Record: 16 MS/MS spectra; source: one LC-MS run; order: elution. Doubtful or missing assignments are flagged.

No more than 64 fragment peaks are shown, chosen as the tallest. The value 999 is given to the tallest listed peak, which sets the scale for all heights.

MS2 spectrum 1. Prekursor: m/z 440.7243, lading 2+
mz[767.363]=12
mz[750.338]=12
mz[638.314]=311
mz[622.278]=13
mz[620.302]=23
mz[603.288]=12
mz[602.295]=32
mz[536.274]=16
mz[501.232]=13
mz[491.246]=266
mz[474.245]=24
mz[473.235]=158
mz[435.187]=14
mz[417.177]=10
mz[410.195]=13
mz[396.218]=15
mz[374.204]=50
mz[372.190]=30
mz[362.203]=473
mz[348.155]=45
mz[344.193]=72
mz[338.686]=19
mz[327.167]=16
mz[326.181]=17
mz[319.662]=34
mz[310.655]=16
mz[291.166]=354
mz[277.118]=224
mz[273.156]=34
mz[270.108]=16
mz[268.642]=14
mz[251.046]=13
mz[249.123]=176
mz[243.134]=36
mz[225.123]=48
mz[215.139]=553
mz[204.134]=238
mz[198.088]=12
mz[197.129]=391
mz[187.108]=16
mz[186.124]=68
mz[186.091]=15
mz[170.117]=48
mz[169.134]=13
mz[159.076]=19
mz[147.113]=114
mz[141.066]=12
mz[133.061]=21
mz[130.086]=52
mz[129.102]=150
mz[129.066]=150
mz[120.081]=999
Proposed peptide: not identified
Measured neutral mass: 879.434 Da

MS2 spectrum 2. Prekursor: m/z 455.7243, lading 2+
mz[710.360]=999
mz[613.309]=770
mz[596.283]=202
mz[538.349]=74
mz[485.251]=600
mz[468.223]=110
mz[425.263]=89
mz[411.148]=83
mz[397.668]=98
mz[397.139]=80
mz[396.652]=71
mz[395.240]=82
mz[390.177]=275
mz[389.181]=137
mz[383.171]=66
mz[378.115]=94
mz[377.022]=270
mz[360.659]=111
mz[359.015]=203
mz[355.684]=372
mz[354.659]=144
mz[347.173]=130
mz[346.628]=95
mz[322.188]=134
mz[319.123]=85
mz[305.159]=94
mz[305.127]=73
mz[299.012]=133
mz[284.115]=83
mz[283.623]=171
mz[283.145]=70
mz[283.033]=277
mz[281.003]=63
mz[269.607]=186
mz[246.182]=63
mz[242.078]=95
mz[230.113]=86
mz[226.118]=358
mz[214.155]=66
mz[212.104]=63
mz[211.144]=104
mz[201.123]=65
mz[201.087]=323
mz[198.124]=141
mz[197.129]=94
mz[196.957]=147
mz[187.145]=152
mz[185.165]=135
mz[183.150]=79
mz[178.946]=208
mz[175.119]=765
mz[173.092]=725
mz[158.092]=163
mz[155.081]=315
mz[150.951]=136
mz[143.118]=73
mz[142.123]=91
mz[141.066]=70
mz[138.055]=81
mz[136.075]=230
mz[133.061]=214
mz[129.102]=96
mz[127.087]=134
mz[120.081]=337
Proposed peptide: AEPQYFR
Certainty: 85%
Monoisotopic mass: 909.4345 Da
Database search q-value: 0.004
From protein: Dedicator of cytokinesis protein 3 (PTSG_10124, F2UQD3)
Location: 1149-1155
Measured neutral mass: 909.434 Da
Residues whose order the peaks leave open: A1-E2
Annotation: 120.081 imm(F), 136.075 imm(Y), 158.092 y1-NH3, 173.092 a2, 175.119 y1, 198.124 internal-PQ-CO, 201.087 b2, 226.118 internal-PQ, 305.159 y2-NH3, 322.188 y2, 347.173 y5-NH3++, 355.684 y5++, 389.181 internal-PQY, 468.223 y3-NH3, 485.251 y3, 596.283 y4-NH3, 613.309 y4, 710.360 y5

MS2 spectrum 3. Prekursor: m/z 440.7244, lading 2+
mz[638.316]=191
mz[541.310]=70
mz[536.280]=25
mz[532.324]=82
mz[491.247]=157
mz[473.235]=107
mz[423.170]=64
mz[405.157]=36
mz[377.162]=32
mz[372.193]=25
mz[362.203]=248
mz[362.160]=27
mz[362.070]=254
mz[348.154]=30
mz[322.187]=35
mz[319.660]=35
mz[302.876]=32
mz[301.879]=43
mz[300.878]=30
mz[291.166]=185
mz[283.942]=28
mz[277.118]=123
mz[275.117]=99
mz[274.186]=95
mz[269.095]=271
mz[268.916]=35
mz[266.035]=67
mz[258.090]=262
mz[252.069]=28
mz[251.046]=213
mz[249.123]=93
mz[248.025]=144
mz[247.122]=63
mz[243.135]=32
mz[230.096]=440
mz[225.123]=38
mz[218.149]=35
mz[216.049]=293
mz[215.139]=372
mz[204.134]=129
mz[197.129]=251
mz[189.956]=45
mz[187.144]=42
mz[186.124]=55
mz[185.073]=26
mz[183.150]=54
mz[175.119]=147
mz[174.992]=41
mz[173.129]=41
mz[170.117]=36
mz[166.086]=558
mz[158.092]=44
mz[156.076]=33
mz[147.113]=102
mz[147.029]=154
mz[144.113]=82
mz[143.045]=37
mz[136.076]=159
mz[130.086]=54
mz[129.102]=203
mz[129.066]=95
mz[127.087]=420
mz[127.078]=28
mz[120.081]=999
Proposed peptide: ELFASDAK
Certainty: 35%
Measured neutral mass: 879.434 Da
Annotation: 120.081 imm(F), 129.102 y1-H2O, 130.086 y1-NH3, 147.113 y1, 215.139 a2, 218.149 y2, 225.123 b2-H2O, 243.135 b2, 319.660 y6++, 372.193 b3-H2O, 473.235 y5-H2O, 491.247 y5, 638.316 y6

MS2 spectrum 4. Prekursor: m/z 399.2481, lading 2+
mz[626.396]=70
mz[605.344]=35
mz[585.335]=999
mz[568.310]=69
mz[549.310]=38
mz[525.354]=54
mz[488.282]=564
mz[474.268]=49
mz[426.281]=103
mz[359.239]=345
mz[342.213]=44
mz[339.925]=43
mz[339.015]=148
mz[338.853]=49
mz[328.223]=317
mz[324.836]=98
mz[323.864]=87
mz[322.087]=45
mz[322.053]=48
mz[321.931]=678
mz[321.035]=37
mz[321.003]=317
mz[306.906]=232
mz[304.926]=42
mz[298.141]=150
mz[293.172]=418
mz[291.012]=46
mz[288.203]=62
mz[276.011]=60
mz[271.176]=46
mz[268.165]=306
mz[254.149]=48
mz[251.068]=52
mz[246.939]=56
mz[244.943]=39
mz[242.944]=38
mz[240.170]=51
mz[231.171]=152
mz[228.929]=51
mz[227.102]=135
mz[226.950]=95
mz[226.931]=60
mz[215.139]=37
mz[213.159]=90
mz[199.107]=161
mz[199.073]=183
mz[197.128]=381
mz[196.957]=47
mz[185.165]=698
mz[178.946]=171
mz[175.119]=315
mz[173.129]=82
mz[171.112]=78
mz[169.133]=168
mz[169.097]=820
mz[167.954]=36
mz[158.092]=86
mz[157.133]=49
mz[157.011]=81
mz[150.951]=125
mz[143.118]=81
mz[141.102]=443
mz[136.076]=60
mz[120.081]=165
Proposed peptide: VIPEALR
Certainty: 90%
Monoisotopic mass: 796.4807 Da
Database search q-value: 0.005
From protein: cAMP-dependent 3',5'-cyclic phosphodiesterase 4B (PTSG_09723, F2UNV2)
Location: 96-102
Measured neutral mass: 796.482 Da
Residues whose order the peaks leave open: V1-I2
Annotation: 158.092 y1-NH3, 175.119 y1, 185.165 a2, 213.159 b2, 271.176 y2-NH3, 288.203 y2, 293.172 y5++, 298.141 internal-PEA, 342.213 y3-NH3, 359.239 y3, 488.282 y4, 568.310 y5-NH3, 585.335 y5

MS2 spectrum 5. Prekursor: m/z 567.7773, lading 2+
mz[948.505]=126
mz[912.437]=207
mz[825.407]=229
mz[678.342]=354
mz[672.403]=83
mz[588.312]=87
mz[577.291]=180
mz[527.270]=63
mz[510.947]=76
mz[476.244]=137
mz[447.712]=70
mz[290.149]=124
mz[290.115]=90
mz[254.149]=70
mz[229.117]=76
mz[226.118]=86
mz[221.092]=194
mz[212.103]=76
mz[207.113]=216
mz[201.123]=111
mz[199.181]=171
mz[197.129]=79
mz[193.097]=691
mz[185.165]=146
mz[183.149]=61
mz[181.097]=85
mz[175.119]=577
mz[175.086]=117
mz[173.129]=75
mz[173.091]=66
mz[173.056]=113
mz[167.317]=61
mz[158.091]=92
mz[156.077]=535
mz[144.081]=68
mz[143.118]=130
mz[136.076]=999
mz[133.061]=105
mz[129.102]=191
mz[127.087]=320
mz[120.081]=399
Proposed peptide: not identified
Measured neutral mass: 1133.540 Da

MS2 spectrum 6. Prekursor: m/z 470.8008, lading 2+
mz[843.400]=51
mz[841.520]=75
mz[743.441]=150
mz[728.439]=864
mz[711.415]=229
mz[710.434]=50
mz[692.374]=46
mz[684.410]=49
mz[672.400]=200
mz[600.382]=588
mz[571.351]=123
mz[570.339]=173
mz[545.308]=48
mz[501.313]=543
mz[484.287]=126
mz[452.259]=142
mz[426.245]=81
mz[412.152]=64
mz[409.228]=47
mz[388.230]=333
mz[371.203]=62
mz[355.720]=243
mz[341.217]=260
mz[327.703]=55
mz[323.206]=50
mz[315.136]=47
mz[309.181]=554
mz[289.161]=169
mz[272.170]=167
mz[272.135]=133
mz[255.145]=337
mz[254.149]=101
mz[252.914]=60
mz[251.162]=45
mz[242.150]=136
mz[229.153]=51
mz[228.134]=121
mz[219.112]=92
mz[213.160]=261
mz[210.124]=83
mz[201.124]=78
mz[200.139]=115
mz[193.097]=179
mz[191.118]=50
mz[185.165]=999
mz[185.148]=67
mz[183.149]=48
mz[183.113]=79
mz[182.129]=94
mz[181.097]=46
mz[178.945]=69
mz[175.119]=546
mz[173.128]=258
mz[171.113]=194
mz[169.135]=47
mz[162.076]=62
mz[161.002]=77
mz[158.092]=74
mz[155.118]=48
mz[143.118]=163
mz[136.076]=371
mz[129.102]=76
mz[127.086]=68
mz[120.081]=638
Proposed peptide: VIQVIVNR
Certainty: 98%
Monoisotopic mass: 939.5866 Da
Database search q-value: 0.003
From protein: AP-2 complex subunit alpha (PTSG_08542, F2UJZ7)
Location: 465-472
Measured neutral mass: 939.587 Da
Residues whose order the peaks leave open: none
Annotation: 158.092 y1-NH3, 175.119 y1, 185.165 a2, 200.139 internal-QV-CO, 213.160 b2, 228.134 internal-QV, 242.150 internal-IQ, 251.162 y4++, 272.135 y2-NH3, 289.161 y2, 323.206 b3-H2O, 341.217 b3, 371.203 y3-NH3, 388.230 y3, 484.287 y4-NH3, 501.313 y4, 600.382 y5, 711.415 y6-NH3, 728.439 y6, 841.520 y7

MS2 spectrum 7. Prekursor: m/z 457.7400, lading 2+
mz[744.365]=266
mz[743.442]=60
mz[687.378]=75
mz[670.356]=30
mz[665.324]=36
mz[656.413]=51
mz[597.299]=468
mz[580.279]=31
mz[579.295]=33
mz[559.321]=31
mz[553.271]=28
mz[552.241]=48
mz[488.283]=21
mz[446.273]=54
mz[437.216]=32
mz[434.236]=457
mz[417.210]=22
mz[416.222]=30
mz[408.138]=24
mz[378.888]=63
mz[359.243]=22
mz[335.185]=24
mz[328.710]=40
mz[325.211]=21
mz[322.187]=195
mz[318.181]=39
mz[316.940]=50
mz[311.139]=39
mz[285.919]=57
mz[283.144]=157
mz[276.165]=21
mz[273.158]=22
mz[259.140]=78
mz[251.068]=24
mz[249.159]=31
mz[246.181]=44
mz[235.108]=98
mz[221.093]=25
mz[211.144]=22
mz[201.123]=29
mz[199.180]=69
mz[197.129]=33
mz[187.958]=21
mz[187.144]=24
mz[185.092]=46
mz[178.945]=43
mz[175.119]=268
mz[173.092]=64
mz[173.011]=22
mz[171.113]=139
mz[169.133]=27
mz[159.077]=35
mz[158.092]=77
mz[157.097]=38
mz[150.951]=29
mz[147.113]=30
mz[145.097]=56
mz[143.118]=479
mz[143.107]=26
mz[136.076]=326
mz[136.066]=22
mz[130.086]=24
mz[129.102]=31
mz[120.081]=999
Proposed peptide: GLFYGTTR
Certainty: 80%
Measured neutral mass: 913.465 Da
Annotation: 120.081 imm(F), 136.076 imm(Y), 143.118 a2, 158.092 y1-NH3, 159.077 internal-GT, 171.113 b2, 175.119 y1, 221.093 internal-YG, 259.140 y2-NH3, 276.165 y2, 283.144 internal-FY-CO, 311.139 internal-FY, 318.181 b3, 416.222 y4-H2O, 417.210 y4-NH3, 434.236 y4, 597.299 y5, 744.365 y6

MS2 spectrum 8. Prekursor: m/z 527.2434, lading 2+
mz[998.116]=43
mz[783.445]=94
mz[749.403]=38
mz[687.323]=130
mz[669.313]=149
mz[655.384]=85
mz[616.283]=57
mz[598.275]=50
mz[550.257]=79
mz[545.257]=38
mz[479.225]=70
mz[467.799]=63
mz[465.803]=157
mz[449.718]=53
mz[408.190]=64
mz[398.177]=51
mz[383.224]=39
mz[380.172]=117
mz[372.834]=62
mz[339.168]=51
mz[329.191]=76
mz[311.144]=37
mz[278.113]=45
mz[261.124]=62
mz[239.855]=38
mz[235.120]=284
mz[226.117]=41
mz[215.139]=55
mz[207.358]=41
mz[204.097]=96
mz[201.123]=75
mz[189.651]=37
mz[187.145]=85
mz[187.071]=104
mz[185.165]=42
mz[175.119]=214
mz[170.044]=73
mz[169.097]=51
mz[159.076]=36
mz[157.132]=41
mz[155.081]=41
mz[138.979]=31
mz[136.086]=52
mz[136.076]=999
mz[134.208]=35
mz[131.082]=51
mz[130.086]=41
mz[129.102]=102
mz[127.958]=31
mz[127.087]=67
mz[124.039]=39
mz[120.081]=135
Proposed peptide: HPYFAAYNA
Certainty: 90%
Monoisotopic mass: 1052.4716 Da
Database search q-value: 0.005
From protein: cyclin-dependent kinase (PTSG_03214, F2U4J6)
Location: 281-289
Measured neutral mass: 1052.472 Da
Residues whose order the peaks leave open: H1-P2, N8-A9
Annotation: 120.081 imm(F), 136.076 imm(Y), 187.071 y2-NH3, 204.097 y2, 235.120 b2, 261.124 internal-PY, 278.113 internal-YN, 380.172 b3-H2O, 398.177 b3, 408.190 internal-PYF, 479.225 internal-PYFA, 545.257 b4, 598.275 b5-H2O, 616.283 b5, 669.313 b6-H2O, 687.323 b6

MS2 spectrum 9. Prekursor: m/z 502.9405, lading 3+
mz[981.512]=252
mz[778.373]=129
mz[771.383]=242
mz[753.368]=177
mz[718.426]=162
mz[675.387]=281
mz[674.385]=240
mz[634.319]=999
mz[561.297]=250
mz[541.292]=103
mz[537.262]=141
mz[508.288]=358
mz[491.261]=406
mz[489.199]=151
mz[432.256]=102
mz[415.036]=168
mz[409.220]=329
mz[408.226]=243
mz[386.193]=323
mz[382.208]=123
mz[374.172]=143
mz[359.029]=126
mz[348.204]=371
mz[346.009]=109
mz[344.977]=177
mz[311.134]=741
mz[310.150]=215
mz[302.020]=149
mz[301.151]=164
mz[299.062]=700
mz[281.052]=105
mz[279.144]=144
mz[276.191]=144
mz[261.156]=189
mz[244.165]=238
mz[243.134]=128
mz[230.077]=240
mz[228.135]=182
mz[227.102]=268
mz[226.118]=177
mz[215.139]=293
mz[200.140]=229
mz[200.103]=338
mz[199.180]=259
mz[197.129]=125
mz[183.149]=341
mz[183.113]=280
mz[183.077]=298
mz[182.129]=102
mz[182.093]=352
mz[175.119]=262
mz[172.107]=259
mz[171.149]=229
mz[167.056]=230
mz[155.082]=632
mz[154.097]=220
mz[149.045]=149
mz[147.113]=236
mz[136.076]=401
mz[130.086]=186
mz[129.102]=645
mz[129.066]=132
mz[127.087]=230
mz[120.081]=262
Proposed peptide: QAQVVPIHPEFNK
Certainty: 99%
Monoisotopic mass: 1505.7991 Da
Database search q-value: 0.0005
From protein: threonine--tRNA ligase (PTSG_08435, F2UJP0)
Location: 625-637
Measured neutral mass: 1505.800 Da
Residues whose order the peaks leave open: Q1-A2, Q3-V5, P6-I7
Annotation: 120.081 imm(F), 129.102 y1-H2O, 130.086 y1-NH3, 147.113 y1, 172.107 a2, 182.093 b2-H2O, 183.077 b2-NH3, 197.129 internal-VP, 200.103 b2, 200.140 internal-QV-CO, 227.102 internal-PE, 228.135 internal-QV, 261.156 y2, 310.150 b3-H2O, 311.134 b3-NH3, 348.204 internal-PIH, 374.172 internal-PEF, 386.193 y6++, 408.226 y3, 409.220 b4-H2O, 491.261 y8++, 508.288 b5-H2O, 537.262 y4, 541.292 b10-H2O++, 634.319 y5, 718.426 b7-H2O, 753.368 y6-H2O, 771.383 y6, 981.512 y8

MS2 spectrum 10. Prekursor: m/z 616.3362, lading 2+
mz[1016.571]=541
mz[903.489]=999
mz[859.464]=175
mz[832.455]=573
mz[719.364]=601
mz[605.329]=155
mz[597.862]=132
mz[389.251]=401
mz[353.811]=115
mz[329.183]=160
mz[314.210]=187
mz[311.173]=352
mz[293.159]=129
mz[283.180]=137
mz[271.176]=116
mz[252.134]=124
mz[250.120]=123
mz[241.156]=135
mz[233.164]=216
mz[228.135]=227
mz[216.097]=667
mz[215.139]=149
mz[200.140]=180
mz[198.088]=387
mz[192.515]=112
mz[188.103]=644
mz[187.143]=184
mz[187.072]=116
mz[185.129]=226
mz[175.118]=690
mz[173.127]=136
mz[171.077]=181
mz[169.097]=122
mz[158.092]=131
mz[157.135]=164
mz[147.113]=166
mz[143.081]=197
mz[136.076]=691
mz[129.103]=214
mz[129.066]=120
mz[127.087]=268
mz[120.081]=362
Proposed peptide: NTLALNTDTIR
Certainty: 99%
Monoisotopic mass: 1230.6568 Da
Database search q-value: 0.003
From protein: DDHD domain-containing protein (PTSG_08997, F2ULX0)
Location: 413-423
Measured neutral mass: 1230.658 Da
Residues whose order the peaks leave open: N1-T2, T7-D8, T9-I10
Annotation: 157.135 internal-LA-CO, 158.092 y1-NH3, 175.118 y1, 185.129 internal-LA, 187.143 internal-TL-CO, 188.103 a2, 198.088 b2-H2O, 200.140 internal-LN-CO, 215.139 internal-TL, 216.097 b2, 228.135 internal-LN, 271.176 y2-NH3, 311.173 b3-H2O, 329.183 b3, 389.251 y3, 605.329 y5, 719.364 y6, 832.455 y7, 903.489 y8, 1016.571 y9

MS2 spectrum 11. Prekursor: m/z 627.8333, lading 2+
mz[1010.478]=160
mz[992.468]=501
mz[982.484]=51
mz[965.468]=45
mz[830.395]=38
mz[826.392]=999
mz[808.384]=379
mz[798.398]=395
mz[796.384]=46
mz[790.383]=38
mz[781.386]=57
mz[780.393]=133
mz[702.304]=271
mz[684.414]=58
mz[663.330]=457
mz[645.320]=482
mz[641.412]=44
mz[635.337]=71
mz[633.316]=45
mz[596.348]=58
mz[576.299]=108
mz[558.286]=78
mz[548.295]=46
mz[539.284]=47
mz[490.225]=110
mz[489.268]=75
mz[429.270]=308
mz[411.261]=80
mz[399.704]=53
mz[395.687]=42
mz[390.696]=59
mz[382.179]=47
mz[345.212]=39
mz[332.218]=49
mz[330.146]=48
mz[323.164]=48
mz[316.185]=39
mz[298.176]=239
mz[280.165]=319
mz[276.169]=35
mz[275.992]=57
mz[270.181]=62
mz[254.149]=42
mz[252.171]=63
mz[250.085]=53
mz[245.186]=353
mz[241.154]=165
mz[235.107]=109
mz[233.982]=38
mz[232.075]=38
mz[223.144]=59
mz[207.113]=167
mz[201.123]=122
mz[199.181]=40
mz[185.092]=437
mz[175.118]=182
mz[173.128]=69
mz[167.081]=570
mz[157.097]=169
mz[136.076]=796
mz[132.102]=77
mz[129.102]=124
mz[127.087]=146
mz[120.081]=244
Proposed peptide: unassigned
Measured neutral mass: 1253.652 Da

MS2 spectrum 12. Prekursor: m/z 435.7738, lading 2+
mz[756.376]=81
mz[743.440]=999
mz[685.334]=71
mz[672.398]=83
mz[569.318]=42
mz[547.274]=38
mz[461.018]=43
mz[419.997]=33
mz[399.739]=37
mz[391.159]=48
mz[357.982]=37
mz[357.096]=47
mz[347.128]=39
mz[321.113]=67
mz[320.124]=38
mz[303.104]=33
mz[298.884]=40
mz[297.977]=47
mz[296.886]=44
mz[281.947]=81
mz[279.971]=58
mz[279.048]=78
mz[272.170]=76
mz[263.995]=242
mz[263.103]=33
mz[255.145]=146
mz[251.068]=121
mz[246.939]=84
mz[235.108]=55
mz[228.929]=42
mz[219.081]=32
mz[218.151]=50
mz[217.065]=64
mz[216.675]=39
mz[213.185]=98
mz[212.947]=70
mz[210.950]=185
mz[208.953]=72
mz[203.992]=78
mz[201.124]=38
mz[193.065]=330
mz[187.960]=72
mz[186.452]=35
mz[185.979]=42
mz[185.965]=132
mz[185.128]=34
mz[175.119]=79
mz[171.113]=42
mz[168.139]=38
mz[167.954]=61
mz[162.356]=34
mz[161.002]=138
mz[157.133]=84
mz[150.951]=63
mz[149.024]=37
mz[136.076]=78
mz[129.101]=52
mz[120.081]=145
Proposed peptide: none found
Measured neutral mass: 869.533 Da

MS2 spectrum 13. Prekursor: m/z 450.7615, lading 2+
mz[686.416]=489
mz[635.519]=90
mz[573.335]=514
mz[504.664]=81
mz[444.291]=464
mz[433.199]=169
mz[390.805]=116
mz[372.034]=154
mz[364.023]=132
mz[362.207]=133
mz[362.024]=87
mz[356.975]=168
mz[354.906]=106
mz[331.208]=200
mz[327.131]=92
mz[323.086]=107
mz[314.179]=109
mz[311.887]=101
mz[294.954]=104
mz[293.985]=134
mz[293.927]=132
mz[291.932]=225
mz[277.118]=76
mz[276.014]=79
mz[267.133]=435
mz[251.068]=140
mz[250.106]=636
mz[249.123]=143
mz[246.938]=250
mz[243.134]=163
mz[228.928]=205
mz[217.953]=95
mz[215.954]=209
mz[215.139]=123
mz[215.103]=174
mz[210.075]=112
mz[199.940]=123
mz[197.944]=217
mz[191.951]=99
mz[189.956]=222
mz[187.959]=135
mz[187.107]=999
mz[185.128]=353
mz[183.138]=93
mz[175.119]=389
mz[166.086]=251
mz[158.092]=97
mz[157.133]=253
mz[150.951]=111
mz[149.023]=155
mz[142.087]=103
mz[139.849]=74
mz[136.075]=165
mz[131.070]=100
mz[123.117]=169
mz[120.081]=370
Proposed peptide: DVIEIGVR
Certainty: 90%
Monoisotopic mass: 899.5076 Da
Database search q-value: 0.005
From protein: Uncharacterized protein (PTSG_02659, F2U2Y1)
Location: 1814-1821
Measured neutral mass: 899.508 Da
Residues whose order the peaks leave open: D1-V2, G6-V7
Annotation: 158.092 y1-NH3, 175.119 y1, 187.107 a2, 215.103 b2, 314.179 y3-NH3, 331.208 y3, 444.291 y4, 573.335 y5, 686.416 y6

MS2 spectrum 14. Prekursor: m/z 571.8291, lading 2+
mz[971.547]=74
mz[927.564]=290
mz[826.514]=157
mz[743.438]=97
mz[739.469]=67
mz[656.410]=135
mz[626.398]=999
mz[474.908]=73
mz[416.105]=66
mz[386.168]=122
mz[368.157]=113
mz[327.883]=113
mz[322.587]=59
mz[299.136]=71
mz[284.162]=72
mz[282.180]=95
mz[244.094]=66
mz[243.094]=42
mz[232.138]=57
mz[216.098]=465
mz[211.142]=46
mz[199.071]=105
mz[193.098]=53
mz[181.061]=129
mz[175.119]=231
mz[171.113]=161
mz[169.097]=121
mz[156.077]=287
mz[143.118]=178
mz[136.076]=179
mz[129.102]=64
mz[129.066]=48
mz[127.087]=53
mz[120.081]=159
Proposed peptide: SQTSIPALLGR
Certainty: 95%
Monoisotopic mass: 1141.6455 Da
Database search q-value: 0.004
From protein: Uncharacterized protein (PTSG_07709, F2UHJ3)
Location: 207-217
Measured neutral mass: 1141.644 Da
Residues whose order the peaks leave open: S1-Q2, S4-I5, P6-L9
Annotation: 143.118 internal-LG-CO, 169.097 internal-PA, 171.113 internal-LG, 175.119 y1, 199.071 b2-NH3, 211.142 internal-IP, 216.098 b2, 232.138 y2, 282.180 internal-IPA, 299.136 b3-H2O, 386.168 b4-H2O, 626.398 y6, 826.514 y8, 927.564 y9

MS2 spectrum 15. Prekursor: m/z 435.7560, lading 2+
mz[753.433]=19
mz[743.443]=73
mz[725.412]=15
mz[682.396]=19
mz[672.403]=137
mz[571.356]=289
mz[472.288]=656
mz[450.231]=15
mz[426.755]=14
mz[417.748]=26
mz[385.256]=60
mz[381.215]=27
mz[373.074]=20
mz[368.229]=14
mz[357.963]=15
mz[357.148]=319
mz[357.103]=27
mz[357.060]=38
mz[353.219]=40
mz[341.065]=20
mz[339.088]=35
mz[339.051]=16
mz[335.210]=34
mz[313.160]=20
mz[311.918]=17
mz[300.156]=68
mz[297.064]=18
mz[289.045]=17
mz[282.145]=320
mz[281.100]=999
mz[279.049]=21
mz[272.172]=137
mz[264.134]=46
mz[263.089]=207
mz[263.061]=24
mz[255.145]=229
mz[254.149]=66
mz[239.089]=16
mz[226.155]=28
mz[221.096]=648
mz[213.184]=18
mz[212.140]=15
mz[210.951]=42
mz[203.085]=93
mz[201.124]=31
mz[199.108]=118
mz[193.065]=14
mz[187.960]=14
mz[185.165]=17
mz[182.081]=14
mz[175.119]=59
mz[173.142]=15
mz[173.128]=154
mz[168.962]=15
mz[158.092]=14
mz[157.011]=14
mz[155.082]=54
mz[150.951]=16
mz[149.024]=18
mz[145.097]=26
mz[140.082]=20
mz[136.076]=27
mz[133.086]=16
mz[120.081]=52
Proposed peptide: K[Acetyl]EVSPLR
Certainty: 60%
Measured neutral mass: 869.497 Da
Annotation: 158.092 y1-NH3, 175.119 y1, 282.145 b2-H2O, 300.156 b2, 368.229 y3-NH3, 381.215 b3-H2O, 385.256 y3, 426.755 p-H2O++, 472.288 y4, 571.356 y5

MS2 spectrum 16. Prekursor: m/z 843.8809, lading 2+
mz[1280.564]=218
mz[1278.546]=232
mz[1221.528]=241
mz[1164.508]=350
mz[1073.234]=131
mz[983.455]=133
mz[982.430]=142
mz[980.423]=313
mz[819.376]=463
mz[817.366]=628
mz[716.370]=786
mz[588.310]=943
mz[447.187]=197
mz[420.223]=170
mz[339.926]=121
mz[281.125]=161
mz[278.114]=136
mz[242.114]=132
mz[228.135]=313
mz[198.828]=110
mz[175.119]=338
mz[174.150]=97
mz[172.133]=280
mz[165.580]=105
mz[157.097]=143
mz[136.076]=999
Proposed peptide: not identified
Measured neutral mass: 1685.747 Da

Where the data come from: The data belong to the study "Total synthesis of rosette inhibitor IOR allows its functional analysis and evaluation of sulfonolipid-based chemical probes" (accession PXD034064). Protein digestion was performed with trypsin.